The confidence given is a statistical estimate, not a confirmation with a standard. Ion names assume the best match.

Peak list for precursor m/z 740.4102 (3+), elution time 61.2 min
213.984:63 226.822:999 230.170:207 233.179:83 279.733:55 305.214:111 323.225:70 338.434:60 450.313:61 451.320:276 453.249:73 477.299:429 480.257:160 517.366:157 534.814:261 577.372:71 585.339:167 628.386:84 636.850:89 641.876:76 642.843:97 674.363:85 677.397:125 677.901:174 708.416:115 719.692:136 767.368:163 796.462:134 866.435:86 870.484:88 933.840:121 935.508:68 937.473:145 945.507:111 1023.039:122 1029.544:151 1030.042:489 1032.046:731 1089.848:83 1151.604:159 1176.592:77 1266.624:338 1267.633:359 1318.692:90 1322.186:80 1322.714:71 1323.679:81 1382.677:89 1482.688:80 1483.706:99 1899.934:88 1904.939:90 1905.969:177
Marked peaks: 480.257 (y4), 767.368 (y7), 866.435 (y8), 937.473 (y9), 1151.604 (y11), 1266.624 (y12), 1482.688 (y14), 477.299 (b3^2), 534.814 (b4^2), 585.339 (b5^2), 641.876 (b6^2), 677.397 (b7^2), 870.484 (b11^2), 305.214 (tag ion), 677.901 (b7^2 iso1), 1267.633 (y12 iso1)
Interpretation: (tmtpro)-K(tmtpro)TN(deam)DTLAVTGEAFSR [0.98]
Formula: C84[13C]14H161N21[15N]4O32; Mass error: -0.1 ppm; Share of listed intensity explained: 34%; Backbone bonds with an ion: 8 of 14; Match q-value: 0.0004; Neutral mass: 2218.209 Da

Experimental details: The proteins were cleaved with trypsin. Instrument of acquisition: Orbitrap Fusion Lumos.